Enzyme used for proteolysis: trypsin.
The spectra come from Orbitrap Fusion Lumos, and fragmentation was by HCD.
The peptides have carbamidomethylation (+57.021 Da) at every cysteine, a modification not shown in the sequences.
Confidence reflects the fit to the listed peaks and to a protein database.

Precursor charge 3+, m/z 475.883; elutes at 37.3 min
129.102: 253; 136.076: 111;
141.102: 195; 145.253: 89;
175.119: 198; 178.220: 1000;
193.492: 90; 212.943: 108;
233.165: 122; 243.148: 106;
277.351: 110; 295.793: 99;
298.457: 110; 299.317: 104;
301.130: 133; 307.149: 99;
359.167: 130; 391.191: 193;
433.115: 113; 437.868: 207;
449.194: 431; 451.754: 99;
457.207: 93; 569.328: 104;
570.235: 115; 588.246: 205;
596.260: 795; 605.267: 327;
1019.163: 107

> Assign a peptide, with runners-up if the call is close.
1) HYDTAK(gg)FNCR (prob. 0.99)

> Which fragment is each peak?
- 175.12: y1
- 449.19: y3
- 596.26: y4
- 301.13: b2
- 588.25: b5
- 570.24: b5-H2O
- 136.08: imm. Y

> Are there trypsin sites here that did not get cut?
No missed cleavages.

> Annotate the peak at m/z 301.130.
Assignment for m/z 301.130: b2, i.e. the first 2 residues (HY), charge 1+.